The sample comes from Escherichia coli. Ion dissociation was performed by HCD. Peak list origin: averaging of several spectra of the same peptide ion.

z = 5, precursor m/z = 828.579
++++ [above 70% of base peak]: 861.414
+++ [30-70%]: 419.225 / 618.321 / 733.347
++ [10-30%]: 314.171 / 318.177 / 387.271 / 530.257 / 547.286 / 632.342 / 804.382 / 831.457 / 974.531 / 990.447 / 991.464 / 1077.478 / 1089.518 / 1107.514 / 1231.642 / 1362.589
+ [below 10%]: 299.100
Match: LGFKGETQINSDLTGYGQWEYNFQGNNSEGADAQTGNK
Est. probability: 90%
Molecular formula: C178H260N50O65
Theoretical neutral mass: 4137.8577 Da
Intensity explained: 58%
Bonds covered: 11 of 37
Source protein: Outer membrane porin F (ompF, P02931)
Protein positions: 65-102
Organism: Escherichia coli
Order not fixed by the main ion series: L1-F3, K4-E6, T7-I9, N10-Q24, G25-N27, E29-G30, T35-K38
Ions assigned:
419.225: y4
547.286: y5
618.321: y6
733.347: y7
804.382: y8
990.447: y10
1077.478: y11
1362.589: y14
318.177: b3
632.342: b6
974.531: b9
530.257: y5-NH3
991.464: y10 isotope